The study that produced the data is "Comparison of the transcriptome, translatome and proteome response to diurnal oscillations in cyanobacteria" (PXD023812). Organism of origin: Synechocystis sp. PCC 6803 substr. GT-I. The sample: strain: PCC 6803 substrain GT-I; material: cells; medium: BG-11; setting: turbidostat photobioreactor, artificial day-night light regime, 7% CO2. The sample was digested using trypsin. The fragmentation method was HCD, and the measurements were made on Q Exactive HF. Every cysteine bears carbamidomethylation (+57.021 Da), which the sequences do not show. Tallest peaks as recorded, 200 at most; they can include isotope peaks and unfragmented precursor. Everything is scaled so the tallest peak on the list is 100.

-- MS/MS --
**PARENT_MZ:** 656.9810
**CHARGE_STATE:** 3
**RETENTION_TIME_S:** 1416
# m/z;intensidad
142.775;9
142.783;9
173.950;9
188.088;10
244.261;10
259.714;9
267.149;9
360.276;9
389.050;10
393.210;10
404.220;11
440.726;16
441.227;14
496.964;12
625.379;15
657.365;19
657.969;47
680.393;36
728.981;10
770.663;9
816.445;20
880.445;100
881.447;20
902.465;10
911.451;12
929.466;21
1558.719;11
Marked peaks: 880.445 y8+, 440.726 y8++, 625.379 b6+, 393.210 b7++, 929.466 b9+, 816.445 y8-CH4SO+, 911.451 b9-H2O+, 441.227 y8++ isotope, 881.447 y8+ isotope
Peptide matches:
1. VRLQGACGSCPSSTM[+15.9949]TLK: 60%